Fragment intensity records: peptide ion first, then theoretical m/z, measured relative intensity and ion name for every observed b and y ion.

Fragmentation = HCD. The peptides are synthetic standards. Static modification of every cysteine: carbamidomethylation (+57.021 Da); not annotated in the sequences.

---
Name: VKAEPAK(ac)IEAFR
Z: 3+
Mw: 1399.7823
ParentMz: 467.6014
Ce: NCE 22
mz: [175.12,228.17,263.16,298.67,318.18,322.19,383.73,393.22,403.23,428.25,440.27,487.28,504.79,522.27,587.32,596.34,635.35,651.36,766.45,805.46,879.53,973.55]
intensity: [0.04,0.04,0.01,0.03,0.18,0.08,0.81,0.35,0.12,0.11,0.11,0.30,0.05,1.00,0.01,0.08,0.90,0.04,0.48,0.10,0.08,0.01]
ann: ["y1","b2","b5^2+","b6^2+","y5^2+","y2","b7^2+","y3","y6^2+","b4","b8^2+","y8^2+","b9^2+","y4","y10^2+","b6","y5","y11^2+","b7","y6","b8","y8"]

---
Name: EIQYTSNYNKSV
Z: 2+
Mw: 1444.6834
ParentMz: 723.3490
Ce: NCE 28
mz: [118.09,205.12,243.13,333.21,371.19,406.20,447.26,456.72,534.26,538.26,602.29,610.32,635.30,724.36,811.39,836.38,912.44,999.44,1075.51,1203.56,1328.61]
intensity: [0.08,0.27,0.21,0.21,0.51,0.06,0.27,0.01,0.09,0.03,0.10,0.16,0.06,0.18,0.59,0.02,0.86,0.12,1.00,0.43,0.02]
ann: ["y1","y2","b2","y3","b3","y7^2+","y4","y8^2+","b4","y9^2+","y10^2+","y5","b5","y6","y7","b7","y8","b8","y9","y10","b11"]

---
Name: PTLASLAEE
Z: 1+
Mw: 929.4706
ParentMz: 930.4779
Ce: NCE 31
mz: [148.06,199.11,277.10,312.19,348.14,383.23,461.22,470.26,548.26,583.34,619.29,654.38,732.38,783.42]
intensity: [0.02,0.43,0.10,0.86,0.13,1.00,0.06,0.69,0.06,0.36,0.03,0.36,0.04,0.20]
ann: ["y1","b2","y2","b3","y3","b4","y4","b5","y5","b6","y6","b7","y7","b8"]